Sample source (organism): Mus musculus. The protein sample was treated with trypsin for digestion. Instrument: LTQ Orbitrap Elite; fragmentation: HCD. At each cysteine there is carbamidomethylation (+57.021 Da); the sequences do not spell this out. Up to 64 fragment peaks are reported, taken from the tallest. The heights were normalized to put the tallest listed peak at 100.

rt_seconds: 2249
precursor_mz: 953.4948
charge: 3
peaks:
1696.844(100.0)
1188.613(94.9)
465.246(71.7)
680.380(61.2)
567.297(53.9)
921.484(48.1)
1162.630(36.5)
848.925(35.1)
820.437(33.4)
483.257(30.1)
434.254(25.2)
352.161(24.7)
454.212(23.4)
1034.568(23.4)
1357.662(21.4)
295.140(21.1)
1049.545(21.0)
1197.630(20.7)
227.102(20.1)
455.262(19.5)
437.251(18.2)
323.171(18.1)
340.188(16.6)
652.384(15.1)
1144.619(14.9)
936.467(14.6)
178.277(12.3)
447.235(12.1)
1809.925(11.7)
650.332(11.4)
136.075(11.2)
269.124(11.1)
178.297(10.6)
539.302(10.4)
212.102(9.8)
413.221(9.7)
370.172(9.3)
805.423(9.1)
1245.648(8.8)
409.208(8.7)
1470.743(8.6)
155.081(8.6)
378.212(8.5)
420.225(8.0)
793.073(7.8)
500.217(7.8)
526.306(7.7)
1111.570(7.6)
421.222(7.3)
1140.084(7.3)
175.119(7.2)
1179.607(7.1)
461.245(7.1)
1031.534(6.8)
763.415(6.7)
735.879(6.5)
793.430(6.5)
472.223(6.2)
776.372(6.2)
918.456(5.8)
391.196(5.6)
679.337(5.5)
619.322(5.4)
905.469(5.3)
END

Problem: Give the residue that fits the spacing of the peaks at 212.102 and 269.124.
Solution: The residue mass of glycine (G) is 57.021, which matches the gap of 57.022.

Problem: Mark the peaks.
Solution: 136.075 [Imm-Y], 155.081 [b2], 175.119 [y1], 212.102 [b3], 227.102 [int(PE)], 269.124 [b4], 323.171 [int(PGPA)], 340.188 [int(IPE)], 352.161 [b5-H2O], 370.172 [b5], 413.221 [int(PAML)], 434.254 [y3], 454.212 [int(PGPAM)], 455.262 [a6], 461.245 [y8^2], 465.246 [b6-H2O], 483.257 [b6], 500.217 [int(PELC)], 526.306 [int(PAMLI)], 567.297 [int(PGPAML)], 619.322 [b8-H2O], 650.332 [y5], 679.337 [y11^2], 735.879 [y12^2], 763.415 [y6], 805.423 [b10], 820.437 [y7], 848.925 [y14^2], 905.469 [y15^2], 918.456 [b11-H2O], 921.484 [y8], 936.467 [b11], 1031.534 [b12-H2O], 1034.568 [y9], 1049.545 [b12], 1111.570 [y19^2], 1140.084 [y20^2], 1144.619 [b13-H2O], 1162.630 [b13], 1188.613 [y21^2], 1197.630 [y10], 1357.662 [y11], 1470.743 [y12], 1696.844 [y14], 1809.925 [y15]

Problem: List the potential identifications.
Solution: GPGGTLPGPAMLIPELCYLTGLTDKMR (prob. 98%)

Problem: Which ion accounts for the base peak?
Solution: Assignment for m/z 1696.844: y14, i.e. the last 14 residues (PELCYLTGLTDKMR), charge 1+.